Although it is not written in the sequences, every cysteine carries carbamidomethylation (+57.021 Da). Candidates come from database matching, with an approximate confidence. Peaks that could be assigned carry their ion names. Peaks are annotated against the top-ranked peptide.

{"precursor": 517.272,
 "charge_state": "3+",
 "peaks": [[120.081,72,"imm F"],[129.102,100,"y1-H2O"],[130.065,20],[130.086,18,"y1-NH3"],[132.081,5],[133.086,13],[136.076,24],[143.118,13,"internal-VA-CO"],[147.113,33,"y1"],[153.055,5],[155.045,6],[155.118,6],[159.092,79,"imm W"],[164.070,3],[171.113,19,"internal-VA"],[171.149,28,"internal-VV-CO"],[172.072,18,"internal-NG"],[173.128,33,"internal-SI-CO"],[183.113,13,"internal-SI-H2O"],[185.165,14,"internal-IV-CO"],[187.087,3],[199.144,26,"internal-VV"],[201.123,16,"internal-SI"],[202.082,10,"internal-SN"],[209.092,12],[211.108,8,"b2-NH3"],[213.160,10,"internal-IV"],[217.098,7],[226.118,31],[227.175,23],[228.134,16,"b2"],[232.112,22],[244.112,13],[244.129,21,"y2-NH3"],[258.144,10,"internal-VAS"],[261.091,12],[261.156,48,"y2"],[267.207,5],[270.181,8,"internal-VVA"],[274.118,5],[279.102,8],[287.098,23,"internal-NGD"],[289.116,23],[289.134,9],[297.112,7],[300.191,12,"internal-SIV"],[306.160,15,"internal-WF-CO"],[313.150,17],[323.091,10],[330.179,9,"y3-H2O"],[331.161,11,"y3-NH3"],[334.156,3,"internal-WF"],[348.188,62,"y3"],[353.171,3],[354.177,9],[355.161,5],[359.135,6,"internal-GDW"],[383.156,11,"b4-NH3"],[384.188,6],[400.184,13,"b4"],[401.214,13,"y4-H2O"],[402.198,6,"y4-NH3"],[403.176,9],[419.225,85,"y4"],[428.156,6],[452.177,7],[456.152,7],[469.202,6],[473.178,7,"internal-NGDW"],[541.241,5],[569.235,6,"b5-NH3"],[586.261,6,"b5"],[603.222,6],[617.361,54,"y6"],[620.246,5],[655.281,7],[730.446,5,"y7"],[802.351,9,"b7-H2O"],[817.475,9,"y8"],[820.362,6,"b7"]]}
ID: LNGDWFSIVVASNK (confidence 99%)
Formula: C71H108N18O21
Calculated monoisotopic mass: 1548.7936 Da
Matched intensity: 73%
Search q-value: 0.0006
Precursor neutral mass: 1548.794 Da
Order not fixed by the main ion series: L1-N2, G3-D4

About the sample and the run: Sample from Rattus norvegicus. Sample conditions: method: nanoLC-MS/MS, data-dependent acquisition, label-free. Digestion: trypsin.